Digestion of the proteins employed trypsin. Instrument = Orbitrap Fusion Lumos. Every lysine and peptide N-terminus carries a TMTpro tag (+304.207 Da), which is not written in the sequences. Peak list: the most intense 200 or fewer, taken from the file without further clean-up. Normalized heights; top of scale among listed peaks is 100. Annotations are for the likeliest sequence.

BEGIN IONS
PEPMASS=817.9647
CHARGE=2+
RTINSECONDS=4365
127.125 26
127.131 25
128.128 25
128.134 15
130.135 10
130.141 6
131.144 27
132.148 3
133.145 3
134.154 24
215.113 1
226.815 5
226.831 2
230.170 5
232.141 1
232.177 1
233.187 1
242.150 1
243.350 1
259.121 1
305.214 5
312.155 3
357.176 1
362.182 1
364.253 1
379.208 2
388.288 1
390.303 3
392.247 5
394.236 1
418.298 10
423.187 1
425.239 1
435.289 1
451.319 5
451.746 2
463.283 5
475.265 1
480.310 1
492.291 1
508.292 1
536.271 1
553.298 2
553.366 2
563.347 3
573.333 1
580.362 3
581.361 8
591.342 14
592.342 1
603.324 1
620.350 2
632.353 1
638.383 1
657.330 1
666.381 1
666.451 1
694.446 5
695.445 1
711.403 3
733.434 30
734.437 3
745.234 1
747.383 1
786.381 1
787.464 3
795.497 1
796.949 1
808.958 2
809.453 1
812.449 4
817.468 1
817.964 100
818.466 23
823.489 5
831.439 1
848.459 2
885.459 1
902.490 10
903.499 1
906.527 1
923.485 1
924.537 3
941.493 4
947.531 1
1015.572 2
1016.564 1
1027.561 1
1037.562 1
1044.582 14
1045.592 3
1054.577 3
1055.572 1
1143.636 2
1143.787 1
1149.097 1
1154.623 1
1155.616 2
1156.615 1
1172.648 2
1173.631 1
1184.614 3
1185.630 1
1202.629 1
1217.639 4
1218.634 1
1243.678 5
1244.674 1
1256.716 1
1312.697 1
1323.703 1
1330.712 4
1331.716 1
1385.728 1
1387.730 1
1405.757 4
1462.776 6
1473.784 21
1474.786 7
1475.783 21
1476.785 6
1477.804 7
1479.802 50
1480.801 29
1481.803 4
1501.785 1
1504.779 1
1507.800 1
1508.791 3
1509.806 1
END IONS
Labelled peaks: y2 = 232.141, y3 = 379.208, y4 = 492.291, y5 = 620.350, y6 = 733.434, y7 = 848.459, y8 = 947.531, y9 = 1044.582, y10 = 1172.648, y11 = 1243.678, b1 = 392.247, b2 = 463.283, b3 = 591.342, b5 = 787.464, b6 = 902.490, b7 = 1015.572, b8 = 1143.636, b9 = 1256.716, y2-17 = 215.113, y3-17 = 362.182, y4-17 = 475.265, y5-17 = 603.324, y7-17 = 831.439, y9-17 = 1027.561, y10-18 = 1154.623, y10-17 = 1155.616, b3-18 = 573.333, b6-17 = 885.459, a1 = 364.253, a2 = 435.289, a3 = 563.347, precursor-18^2 = 808.958, precursor^2 = 817.964, PVD internal = 312.155, DIQ internal = 357.176, PVDI internal = 425.239, PVDIQ internal = 553.298, PVDIQI internal = 666.381, whole tag = 305.214, tag reporter = 127.125, tag reporter = 127.131, tag reporter = 128.128, tag reporter = 128.134, tag reporter = 130.135, tag reporter = 130.141, tag reporter = 131.144, tag reporter = 132.148, tag reporter = 133.145, tag reporter = 134.154, b3+i = 592.342, y6+i = 734.437, precursor-18^2+i = 809.453, precursor^2+i = 818.466, b6+i = 903.499, y9+i = 1045.592, y10-17+i = 1156.615, y11+i = 1244.674
Candidates, best first: {"SAQPVDIQIFGR": "99%"}
Calculated mass: 1633.9112 Da
Intensity explained: 61%
Bond coverage: 10 of 11
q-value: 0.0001
Neutral mass: 1633.915 Da
Probably co-isolated: LYIETMEK/2 at m/z 817.97, with y1 = 451.319, y2 = 580.362, b2 = 581.361, b3 = 694.446, y3 = 711.403, y4 = 812.449, b4 = 823.489, b5 = 924.537, y5 = 941.493, y6 = 1054.577, b6 = 1055.572, b7 = 1184.614, y7 = 1217.639